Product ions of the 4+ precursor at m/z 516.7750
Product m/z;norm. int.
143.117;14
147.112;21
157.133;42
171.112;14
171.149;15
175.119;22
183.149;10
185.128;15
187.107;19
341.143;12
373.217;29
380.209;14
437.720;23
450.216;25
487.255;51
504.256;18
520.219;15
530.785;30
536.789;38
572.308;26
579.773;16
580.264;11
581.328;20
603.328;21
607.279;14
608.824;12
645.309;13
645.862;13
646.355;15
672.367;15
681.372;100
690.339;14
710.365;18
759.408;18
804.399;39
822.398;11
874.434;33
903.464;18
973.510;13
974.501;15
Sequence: EAALHVSNVAVVDSNGKPTR 0.90
Modifications: none
Precursor mass error: -2.5 ppm
Intensity explained: 58%
Bond coverage: 9 of 19
Source protein: Large ribosomal subunit protein uL24 (rplX, B8H4E5)
Residues: 62-81
Organism: Caulobacter vibrioides
Precursor neutral mass: 2063.071 Da
Order not shown by the fragments: E1-N8, N15-K17, P18-T19
Explained peaks:
internal VA-CO	143.117
internal AL-CO	157.133
internal VA	171.112
y1	175.119
internal AL	185.128
internal VS	187.107
y3	373.217
y7^2+	380.209
y8^2+	437.720
y9^2+	487.255
b5-H2O	504.256
y10^2+	536.789
y11^2+	572.308
b6-H2O	603.328
y6	672.367
y7	759.408
b8-H2O	804.399
b8	822.398
y8	874.434
b9-H2O	903.464
y9	973.510
b10-H2O	974.501

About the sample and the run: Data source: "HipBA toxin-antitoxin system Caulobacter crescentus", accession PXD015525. Taxonomy: Caulobacter vibrioides NA1000. Sample conditions: strain: NA1000; material: cells; genotype: wild type; time: exponential phase; medium: PYE; extract: SCX fraction, IMAC phosphopeptide enrichment. Proteins were cut into peptides with trypsin. The peptide ions were fragmented by HCD; the mass spectrometer was Q Exactive.